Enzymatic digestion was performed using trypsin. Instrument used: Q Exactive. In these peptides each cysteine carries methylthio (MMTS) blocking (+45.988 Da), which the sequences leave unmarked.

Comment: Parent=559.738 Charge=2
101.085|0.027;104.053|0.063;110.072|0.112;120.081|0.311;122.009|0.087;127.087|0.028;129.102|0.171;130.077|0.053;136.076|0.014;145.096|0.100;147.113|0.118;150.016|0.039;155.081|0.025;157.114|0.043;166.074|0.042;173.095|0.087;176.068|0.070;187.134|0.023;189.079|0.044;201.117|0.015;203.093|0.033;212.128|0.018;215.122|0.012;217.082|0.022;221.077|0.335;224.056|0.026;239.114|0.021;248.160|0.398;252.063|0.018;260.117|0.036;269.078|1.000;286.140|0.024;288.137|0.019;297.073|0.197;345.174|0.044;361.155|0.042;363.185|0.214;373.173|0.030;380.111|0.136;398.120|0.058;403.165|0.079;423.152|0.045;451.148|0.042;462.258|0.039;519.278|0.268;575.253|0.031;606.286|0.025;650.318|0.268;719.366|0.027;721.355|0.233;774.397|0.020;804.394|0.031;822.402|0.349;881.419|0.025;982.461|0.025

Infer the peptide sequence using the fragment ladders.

With m/z 559.738 and charge 2+, the precursor has a neutral mass of 1117.461 Da.

y-ion series, C-terminus onward, starting at 19.018 (water plus a proton):
y1 147.113: +128.095 = K
y2 248.160: +101.047 = T
y3 363.185: +115.025 = D
y4 462.258: +99.073 = V
y5 519.278: +57.020 = G
y6 650.318: +131.040 = M
y7 721.355: +71.037 = A
y8 822.402: +101.047 = T
Final y -> MH+: 296.07 = tentatively C(+45.99) + F, order unknown

Here is the b series, read from the N-terminus and starting from a proton (1.007):
b2 297.073: +296.066 = tentatively C(+45.99) + F, order unknown
b3 398.120: +101.047 = T

Sequence with mass gaps: [gap 296.066]TAMGVDTK.

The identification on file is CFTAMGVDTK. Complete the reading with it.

296.066 Da is C[Methylthio]F, whose residues add up to 296.065.
Its calculated mass is 1117.461 Da, and the precursor gives 1117.461.

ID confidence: 0.99
Matched peaks: imm M (104.053), imm F (120.081), a1 (122.009), y1-H2O (129.102), y1 (147.113), DT internal (217.082), y2 (248.160), a2 (269.078), MGV internal (288.137), b2 (297.073), y3-H2O (345.174), TAMG internal (361.155), y3 (363.185), GVDT internal (373.173), b3-H2O (380.111), b3 (398.120), MGVD internal (403.165), b4-H2O (451.148), y4 (462.258), y5 (519.278), y6 (650.318), y7 (721.355), y8-H2O (804.394), y8 (822.402)